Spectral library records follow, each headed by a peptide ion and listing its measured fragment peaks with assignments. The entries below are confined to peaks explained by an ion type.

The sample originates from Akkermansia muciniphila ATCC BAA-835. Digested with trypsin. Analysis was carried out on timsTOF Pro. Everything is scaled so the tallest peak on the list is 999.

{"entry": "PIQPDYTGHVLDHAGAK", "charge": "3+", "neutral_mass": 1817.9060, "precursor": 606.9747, "data": [[275.173, 10, "y3"], [311.206, 12, "a3"], [339.203, 58, "b3"], [474.254, 22, "y9(2+)"], [477.193, 11, "PDYT internal"], [483.266, 50, "y5"], [553.288, 24, "y11(2+)"], [554.771, 13, "b10(2+)"], [598.289, 30, "y6"], [602.315, 18, "b11-H2O(2+)"], [634.821, 41, "y12(2+)"], [660.306, 16, "b12-NH3(2+)"], [692.326, 12, "y13(2+)"], [693.373, 11, "y7-H2O"], [711.375, 69, "y7"], [797.388, 19, "b7-H2O"], [810.444, 50, "y8"], [947.502, 33, "y9"], [1004.522, 24, "y10"], [1009.466, 55, "b9"], [1268.619, 14, "y12"], [1336.653, 16, "b12"], [1462.700, 44, "y14-H2O"], [1480.714, 575, "y14"], [1544.740, 12, "b14"], [1590.747, 319, "y15-H2O"], [1608.771, 108, "y15"], [1672.816, 18, "b16"], [1721.849, 53, "y16"], [1818.910, 999, "parent"]]}
Probability correct: 0.99

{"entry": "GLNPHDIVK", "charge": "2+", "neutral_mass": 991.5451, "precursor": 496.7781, "data": [[246.177, 36, "y2"], [268.128, 20, "b3-NH3"], [285.156, 179, "b3"], [354.705, 57, "y6(2+)"], [359.264, 28, "y3"], [411.725, 61, "y7(2+)"], [414.722, 18, "b8-H2O(2+)"], [459.260, 20, "y8-H2O(2+)"], [459.762, 25, "y8-NH3(2+)"], [463.228, 204, "PHDI internal"], [468.271, 25, "y8(2+)"], [474.286, 138, "y4"], [488.269, 31, "parent-NH3(2+)"], [502.239, 43, "b5-NH3"], [519.265, 32, "b5"], [562.295, 172, "PHDIV internal"], [611.349, 330, "y5"], [634.293, 148, "b6"], [690.391, 44, "y6-H2O"], [708.399, 999, "y6"], [729.365, 18, "b7-H2O"], [730.353, 26, "b7-NH3"], [747.372, 128, "b7"], [804.427, 51, "y7-H2O"], [822.440, 209, "y7"], [846.441, 92, "b8"], [992.549, 606, "parent"]]}
Probability correct: 0.99